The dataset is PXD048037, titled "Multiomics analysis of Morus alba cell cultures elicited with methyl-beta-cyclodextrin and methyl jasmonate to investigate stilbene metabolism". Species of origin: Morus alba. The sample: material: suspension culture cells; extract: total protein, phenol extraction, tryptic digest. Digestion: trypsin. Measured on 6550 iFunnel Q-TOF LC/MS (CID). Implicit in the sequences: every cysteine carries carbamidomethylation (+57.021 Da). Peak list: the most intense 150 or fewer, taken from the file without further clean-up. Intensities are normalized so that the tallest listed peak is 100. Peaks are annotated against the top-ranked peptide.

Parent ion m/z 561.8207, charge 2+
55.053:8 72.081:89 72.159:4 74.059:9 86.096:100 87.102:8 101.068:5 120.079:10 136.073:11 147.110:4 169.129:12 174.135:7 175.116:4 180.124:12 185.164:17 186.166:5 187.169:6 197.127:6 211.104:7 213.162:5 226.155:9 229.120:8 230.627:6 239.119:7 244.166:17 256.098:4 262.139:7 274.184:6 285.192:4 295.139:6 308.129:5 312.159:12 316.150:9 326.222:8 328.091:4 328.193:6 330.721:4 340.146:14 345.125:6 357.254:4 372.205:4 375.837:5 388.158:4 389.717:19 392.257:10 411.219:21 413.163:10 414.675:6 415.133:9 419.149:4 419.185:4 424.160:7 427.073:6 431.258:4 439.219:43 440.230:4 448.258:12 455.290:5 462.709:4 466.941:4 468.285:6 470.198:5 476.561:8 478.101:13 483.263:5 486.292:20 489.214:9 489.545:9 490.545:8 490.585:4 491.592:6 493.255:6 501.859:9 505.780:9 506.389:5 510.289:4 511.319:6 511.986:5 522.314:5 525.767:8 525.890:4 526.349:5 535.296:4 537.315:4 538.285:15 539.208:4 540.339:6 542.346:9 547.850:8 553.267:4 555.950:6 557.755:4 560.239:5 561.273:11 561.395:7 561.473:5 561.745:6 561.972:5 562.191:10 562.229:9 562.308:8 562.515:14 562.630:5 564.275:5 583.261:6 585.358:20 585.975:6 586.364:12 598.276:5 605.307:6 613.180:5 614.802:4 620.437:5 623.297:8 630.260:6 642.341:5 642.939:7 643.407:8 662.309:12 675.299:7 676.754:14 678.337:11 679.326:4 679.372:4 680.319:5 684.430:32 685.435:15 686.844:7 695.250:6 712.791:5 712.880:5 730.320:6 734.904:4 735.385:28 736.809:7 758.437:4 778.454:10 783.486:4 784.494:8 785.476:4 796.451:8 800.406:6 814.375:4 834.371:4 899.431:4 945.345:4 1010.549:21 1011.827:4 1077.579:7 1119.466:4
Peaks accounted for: y1 at 147.11; y2 at 244.17; y3 at 357.25; y4 at 486.29; y5 at 585.36; y6 at 684.43; y7 at 783.49; y7++ at 392.26; b3 at 340.15; b4 at 439.22; b5 at 538.29; y2-H2O at 226.16; y4-H2O at 468.29; a3 at 312.16; a5 at 510.29; imm. V at 72.08; imm. L/I at 86.10; y5 isotope at 586.36; y6 isotope at 685.44
Candidate: [Gln->pyro-Glu]-QDIVVVEIPK
How sure: 99%
Modifications: cyclisation to pyroglutamate on the N-terminus | Theoretical neutral mass: 1121.6332 Da | Precursor error: -5.7 ppm | Bond coverage: 7 of 9